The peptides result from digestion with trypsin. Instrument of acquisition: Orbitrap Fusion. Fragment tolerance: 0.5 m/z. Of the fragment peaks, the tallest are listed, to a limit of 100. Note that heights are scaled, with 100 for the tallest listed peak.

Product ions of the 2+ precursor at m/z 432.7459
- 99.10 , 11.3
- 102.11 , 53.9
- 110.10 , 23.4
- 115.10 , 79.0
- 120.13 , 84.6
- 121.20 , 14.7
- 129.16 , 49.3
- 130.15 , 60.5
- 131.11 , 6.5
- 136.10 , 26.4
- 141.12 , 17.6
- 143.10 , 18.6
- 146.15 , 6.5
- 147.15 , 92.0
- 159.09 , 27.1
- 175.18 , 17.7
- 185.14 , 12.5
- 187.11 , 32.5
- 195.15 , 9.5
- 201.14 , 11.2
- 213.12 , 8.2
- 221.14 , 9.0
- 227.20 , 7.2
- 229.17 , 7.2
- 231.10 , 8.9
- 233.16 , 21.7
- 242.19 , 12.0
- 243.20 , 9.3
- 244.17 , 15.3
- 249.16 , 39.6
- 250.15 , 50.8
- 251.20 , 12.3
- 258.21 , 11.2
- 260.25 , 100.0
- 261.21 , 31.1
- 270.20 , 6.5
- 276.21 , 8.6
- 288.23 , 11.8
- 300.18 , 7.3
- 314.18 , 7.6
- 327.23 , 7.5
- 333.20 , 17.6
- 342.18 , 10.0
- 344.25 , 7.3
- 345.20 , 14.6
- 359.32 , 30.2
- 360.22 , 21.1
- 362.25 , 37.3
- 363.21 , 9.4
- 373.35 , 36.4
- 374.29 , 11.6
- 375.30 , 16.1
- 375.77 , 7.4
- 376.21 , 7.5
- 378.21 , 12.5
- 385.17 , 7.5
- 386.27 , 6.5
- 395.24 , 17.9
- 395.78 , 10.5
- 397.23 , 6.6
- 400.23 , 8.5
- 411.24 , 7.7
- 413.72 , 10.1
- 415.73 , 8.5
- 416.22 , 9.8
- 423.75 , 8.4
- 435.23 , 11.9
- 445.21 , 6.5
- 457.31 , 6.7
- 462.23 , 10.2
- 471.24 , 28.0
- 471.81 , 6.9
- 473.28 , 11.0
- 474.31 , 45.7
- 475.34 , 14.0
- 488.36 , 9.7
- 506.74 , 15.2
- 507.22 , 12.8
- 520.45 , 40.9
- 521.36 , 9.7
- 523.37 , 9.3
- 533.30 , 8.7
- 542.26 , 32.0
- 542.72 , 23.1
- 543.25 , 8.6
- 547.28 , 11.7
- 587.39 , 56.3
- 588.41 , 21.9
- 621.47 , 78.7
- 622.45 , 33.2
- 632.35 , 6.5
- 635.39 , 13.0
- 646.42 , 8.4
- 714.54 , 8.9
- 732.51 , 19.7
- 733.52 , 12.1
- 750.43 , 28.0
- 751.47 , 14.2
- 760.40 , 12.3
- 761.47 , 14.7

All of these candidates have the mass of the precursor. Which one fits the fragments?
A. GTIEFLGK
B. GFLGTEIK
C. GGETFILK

Pick C, GGETFILK. Looking at matched b and y ions, we get 2 for A, 4 for B and 10 for C.

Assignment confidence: confident, 99%
Fragment matches: y1 (147.15), y2 (260.25), y3 (373.35), y4 (520.45), y5 (621.47), y6 (750.43), y6^2 (375.77), b2 (115.10), b3 (244.17), b4 (345.20), y1-H2O (129.16), y2-H2O (242.19), y6-H2O (732.51), b4-H2O (327.23), precursor-H2O^2 (423.75), Imm-F (120.13), y3 iso1 (374.29), y4 iso1 (521.36), y5 iso1 (622.45), y6-H2O iso1 (733.52), y6 iso1 (751.47)